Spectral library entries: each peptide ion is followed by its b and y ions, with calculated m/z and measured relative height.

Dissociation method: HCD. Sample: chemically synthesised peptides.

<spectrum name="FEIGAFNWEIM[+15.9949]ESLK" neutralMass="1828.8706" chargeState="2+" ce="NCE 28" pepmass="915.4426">
<peakList>
  <peak mass="147.113" y="12" ann="y1"/>
  <peak mass="260.197" y="7" ann="y2"/>
  <peak mass="277.118" y="100" ann="b2"/>
  <peak mass="347.229" y="9" ann="y3"/>
  <peak mass="390.202" y="5" ann="b3"/>
  <peak mass="447.224" y="9" ann="b4"/>
  <peak mass="476.271" y="15" ann="y4"/>
  <peak mass="518.261" y="16" ann="b5"/>
  <peak mass="623.307" y="20" ann="y5"/>
  <peak mass="656.816" y="3" ann="y10++"/>
  <peak mass="665.329" y="9" ann="b6"/>
  <peak mass="736.391" y="18" ann="y6"/>
  <peak mass="777.387" y="41" ann="y13++"/>
  <peak mass="865.434" y="31" ann="y7"/>
  <peak mass="965.452" y="4" ann="b8"/>
  <peak mass="1051.513" y="39" ann="y8"/>
  <peak mass="1165.556" y="43" ann="y9"/>
  <peak mass="1312.624" y="39" ann="y10"/>
  <peak mass="1383.661" y="16" ann="y11"/>
  <peak mass="1440.683" y="47" ann="y12"/>
  <peak mass="1553.767" y="13" ann="y13"/>
</peakList>
</spectrum>

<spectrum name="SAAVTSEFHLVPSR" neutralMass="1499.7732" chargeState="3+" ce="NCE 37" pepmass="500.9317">
<peakList>
  <peak mass="159.076" y="100" ann="b2"/>
  <peak mass="175.119" y="45" ann="y1"/>
  <peak mass="230.114" y="48" ann="b3"/>
  <peak mass="354.711" y="31" ann="y6++"/>
  <peak mass="359.204" y="81" ann="y3"/>
  <peak mass="428.245" y="12" ann="y7++"/>
  <peak mass="458.272" y="58" ann="y4"/>
  <peak mass="492.767" y="6" ann="y8++"/>
  <peak mass="536.283" y="16" ann="y9++"/>
  <peak mass="571.356" y="79" ann="y5"/>
  <peak mass="586.807" y="30" ann="y10++"/>
  <peak mass="636.341" y="8" ann="y11++"/>
  <peak mass="671.859" y="4" ann="y12++"/>
  <peak mass="708.415" y="56" ann="y6"/>
  <peak mass="855.484" y="31" ann="y7"/>
  <peak mass="984.526" y="15" ann="y8"/>
  <peak mass="1071.558" y="18" ann="y9"/>
  <peak mass="1172.606" y="17" ann="y10"/>
</peakList>
</spectrum>

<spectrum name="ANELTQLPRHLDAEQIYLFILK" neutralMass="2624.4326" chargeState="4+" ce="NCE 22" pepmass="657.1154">
<peakList>
  <peak mass="147.113" y="6" ann="y1"/>
  <peak mass="186.087" y="28" ann="b2"/>
  <peak mass="260.197" y="5" ann="y2"/>
  <peak mass="315.130" y="14" ann="b3"/>
  <peak mass="317.220" y="5" ann="y5++"/>
  <peak mass="373.281" y="5" ann="y3"/>
  <peak mass="398.752" y="20" ann="y6++"/>
  <peak mass="428.214" y="5" ann="b4"/>
  <peak mass="455.294" y="7" ann="y7++"/>
  <peak mass="487.260" y="3" ann="b13+++"/>
  <peak mass="519.323" y="4" ann="y8++"/>
  <peak mass="520.349" y="26" ann="y4"/>
  <peak mass="530.274" y="7" ann="b14+++"/>
  <peak mass="572.960" y="27" ann="b15+++"/>
  <peak mass="610.655" y="6" ann="b16+++"/>
  <peak mass="633.433" y="42" ann="y5"/>
  <peak mass="637.354" y="4" ann="b11++"/>
  <peak mass="657.047" y="100" ann="y16+++"/>
  <peak mass="665.009" y="3" ann="b17+++"/>
  <peak mass="694.868" y="4" ann="b12++"/>
  <peak mass="730.386" y="4" ann="b13++"/>
  <peak mass="733.416" y="23" ann="y18+++"/>
  <peak mass="733.419" y="23" ann="y12++"/>
  <peak mass="771.111" y="38" ann="y19+++"/>
  <peak mass="794.908" y="33" ann="b14++"/>
  <peak mass="796.497" y="97" ann="y6"/>
  <peak mass="814.125" y="54" ann="y20+++"/>
  <peak mass="852.139" y="13" ann="y21+++"/>
  <peak mass="858.937" y="99" ann="b15++"/>
  <peak mass="909.581" y="24" ann="y7"/>
  <peak mass="915.479" y="39" ann="b16++"/>
  <peak mass="997.010" y="9" ann="b17++"/>
  <peak mass="1037.639" y="4" ann="y8"/>
</peakList>
</spectrum>

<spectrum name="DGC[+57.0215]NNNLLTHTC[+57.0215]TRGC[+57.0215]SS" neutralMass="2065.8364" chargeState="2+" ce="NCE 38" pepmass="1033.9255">
<peakList>
  <peak mass="173.056" y="10" ann="b2"/>
  <peak mass="333.086" y="28" ann="b3"/>
  <peak mass="561.172" y="13" ann="b5"/>
  <peak mass="667.283" y="15" ann="y6"/>
  <peak mass="788.299" y="11" ann="b7"/>
  <peak mass="827.313" y="40" ann="y7"/>
  <peak mass="928.361" y="73" ann="y8"/>
  <peak mass="1065.420" y="77" ann="y9"/>
  <peak mass="1166.468" y="100" ann="y10"/>
  <peak mass="1279.552" y="52" ann="y11"/>
</peakList>
</spectrum>

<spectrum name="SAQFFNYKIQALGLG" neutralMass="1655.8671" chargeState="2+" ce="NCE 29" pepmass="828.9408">
<peakList>
  <peak mass="159.076" y="41" ann="b2"/>
  <peak mass="189.123" y="43" ann="y2"/>
  <peak mass="246.145" y="28" ann="y3"/>
  <peak mass="287.135" y="100" ann="b3"/>
  <peak mass="359.229" y="21" ann="y4"/>
  <peak mass="430.266" y="8" ann="y5"/>
  <peak mass="434.203" y="52" ann="b4"/>
  <peak mass="550.282" y="5" ann="b9++"/>
  <peak mass="558.325" y="6" ann="y6"/>
  <peak mass="581.272" y="23" ann="b5"/>
  <peak mass="614.311" y="17" ann="b10++"/>
  <peak mass="649.830" y="30" ann="b11++"/>
  <peak mass="671.409" y="2" ann="y7"/>
  <peak mass="695.315" y="11" ann="b6"/>
  <peak mass="706.372" y="4" ann="b12++"/>
  <peak mass="734.883" y="16" ann="b13++"/>
  <peak mass="799.504" y="22" ann="y8"/>
  <peak mass="858.378" y="29" ann="b7"/>
  <peak mass="962.567" y="14" ann="y9"/>
  <peak mass="986.473" y="7" ann="b8"/>
  <peak mass="1076.610" y="24" ann="y10"/>
  <peak mass="1099.557" y="24" ann="b9"/>
  <peak mass="1223.678" y="28" ann="y11"/>
  <peak mass="1227.616" y="22" ann="b10"/>
  <peak mass="1298.653" y="23" ann="b11"/>
  <peak mass="1370.747" y="16" ann="y12"/>
  <peak mass="1411.737" y="8" ann="b12"/>
  <peak mass="1468.758" y="14" ann="b13"/>
</peakList>
</spectrum>

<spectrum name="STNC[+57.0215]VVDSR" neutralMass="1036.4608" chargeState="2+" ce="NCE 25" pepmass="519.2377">
<peakList>
  <peak mass="175.119" y="7" ann="y1"/>
  <peak mass="189.087" y="37" ann="b2"/>
  <peak mass="262.151" y="59" ann="y2"/>
  <peak mass="303.130" y="7" ann="b3"/>
  <peak mass="368.176" y="7" ann="y6++"/>
  <peak mass="377.178" y="43" ann="y3"/>
  <peak mass="425.198" y="70" ann="y7++"/>
  <peak mass="463.161" y="19" ann="b4"/>
  <peak mass="475.722" y="16" ann="y8++"/>
  <peak mass="476.246" y="100" ann="y4"/>
  <peak mass="562.229" y="12" ann="b5"/>
  <peak mass="575.315" y="75" ann="y5"/>
  <peak mass="661.297" y="6" ann="b6"/>
  <peak mass="735.345" y="66" ann="y6"/>
  <peak mass="776.324" y="6" ann="b7"/>
  <peak mass="849.388" y="92" ann="y7"/>
</peakList>
</spectrum>

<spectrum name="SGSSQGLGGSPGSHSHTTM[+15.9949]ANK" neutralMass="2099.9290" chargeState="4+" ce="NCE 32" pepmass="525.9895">
<peakList>
  <peak mass="145.061" y="16" ann="b2"/>
  <peak mass="147.113" y="6" ann="y1"/>
  <peak mass="232.093" y="7" ann="b3"/>
  <peak mass="261.156" y="5" ann="y2"/>
  <peak mass="332.193" y="4" ann="y3"/>
  <peak mass="396.181" y="2" ann="y11+++"/>
  <peak mass="428.531" y="48" ann="y12+++"/>
  <peak mass="447.183" y="3" ann="b5"/>
  <peak mass="457.542" y="5" ann="y13+++"/>
  <peak mass="495.556" y="4" ann="y15+++"/>
  <peak mass="504.205" y="22" ann="b6"/>
  <peak mass="521.740" y="3" ann="y9++"/>
  <peak mass="533.251" y="3" ann="y16+++"/>
  <peak mass="565.256" y="6" ann="y10++"/>
  <peak mass="593.767" y="15" ann="y11++"/>
  <peak mass="617.289" y="3" ann="b7"/>
  <peak mass="642.284" y="100" ann="b15++"/>
  <peak mass="642.294" y="100" ann="y12++"/>
  <peak mass="681.324" y="6" ann="y6"/>
  <peak mass="685.810" y="11" ann="y13++"/>
  <peak mass="714.320" y="16" ann="y14++"/>
  <peak mass="731.332" y="4" ann="b9"/>
  <peak mass="742.831" y="90" ann="y15++"/>
  <peak mass="799.373" y="4" ann="y16++"/>
  <peak mass="827.884" y="9" ann="y17++"/>
  <peak mass="905.415" y="5" ann="y8"/>
</peakList>
</spectrum>

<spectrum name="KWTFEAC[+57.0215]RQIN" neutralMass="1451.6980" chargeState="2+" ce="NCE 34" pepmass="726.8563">
<peakList>
  <peak mass="133.061" y="12" ann="y1"/>
  <peak mass="246.145" y="4" ann="y2"/>
  <peak mass="315.182" y="30" ann="b2"/>
  <peak mass="374.203" y="2" ann="y3"/>
  <peak mass="416.229" y="11" ann="b3"/>
  <peak mass="530.305" y="7" ann="y4"/>
  <peak mass="540.258" y="5" ann="b8++"/>
  <peak mass="563.298" y="2" ann="b4"/>
  <peak mass="604.287" y="17" ann="b9++"/>
  <peak mass="660.830" y="10" ann="b10++"/>
  <peak mass="690.335" y="15" ann="y5"/>
  <peak mass="692.340" y="3" ann="b5"/>
  <peak mass="761.372" y="40" ann="y6"/>
  <peak mass="763.377" y="3" ann="b6"/>
  <peak mass="890.415" y="30" ann="y7"/>
  <peak mass="923.408" y="4" ann="b7"/>
  <peak mass="1037.483" y="46" ann="y8"/>
  <peak mass="1138.531" y="100" ann="y9"/>
  <peak mass="1207.568" y="2" ann="b9"/>
  <peak mass="1324.610" y="27" ann="y10"/>
</peakList>
</spectrum>

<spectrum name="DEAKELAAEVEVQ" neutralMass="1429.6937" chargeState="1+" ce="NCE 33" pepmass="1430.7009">
<peakList>
  <peak mass="147.076" y="19" ann="y1"/>
  <peak mass="245.077" y="40" ann="b2"/>
  <peak mass="246.145" y="12" ann="y2"/>
  <peak mass="316.114" y="28" ann="b3"/>
  <peak mass="375.187" y="5" ann="y3"/>
  <peak mass="444.209" y="30" ann="b4"/>
  <peak mass="573.251" y="100" ann="b5"/>
  <peak mass="686.336" y="59" ann="b6"/>
  <peak mass="757.373" y="59" ann="b7"/>
  <peak mass="828.410" y="37" ann="b8"/>
  <peak mass="957.452" y="35" ann="b9"/>
  <peak mass="1056.521" y="23" ann="b10"/>
  <peak mass="1185.563" y="12" ann="b11"/>
</peakList>
</spectrum>

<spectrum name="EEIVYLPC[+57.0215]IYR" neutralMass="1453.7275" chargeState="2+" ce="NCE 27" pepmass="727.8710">
<peakList>
  <peak mass="175.119" y="3" ann="y1"/>
  <peak mass="259.092" y="50" ann="b2"/>
  <peak mass="338.182" y="3" ann="y2"/>
  <peak mass="354.679" y="5" ann="y5++"/>
  <peak mass="372.177" y="39" ann="b3"/>
  <peak mass="411.221" y="1" ann="y6++"/>
  <peak mass="451.266" y="1" ann="y3"/>
  <peak mass="471.245" y="11" ann="b4"/>
  <peak mass="492.752" y="1" ann="y7++"/>
  <peak mass="542.286" y="1" ann="y8++"/>
  <peak mass="598.828" y="1" ann="y9++"/>
  <peak mass="611.297" y="2" ann="y4"/>
  <peak mass="634.308" y="8" ann="b5"/>
  <peak mass="708.350" y="100" ann="y5"/>
  <peak mass="747.392" y="3" ann="b6"/>
  <peak mass="821.434" y="41" ann="y6"/>
  <peak mass="984.497" y="86" ann="y7"/>
  <peak mass="1083.566" y="38" ann="y8"/>
  <peak mass="1196.650" y="9" ann="y9"/>
</peakList>
</spectrum>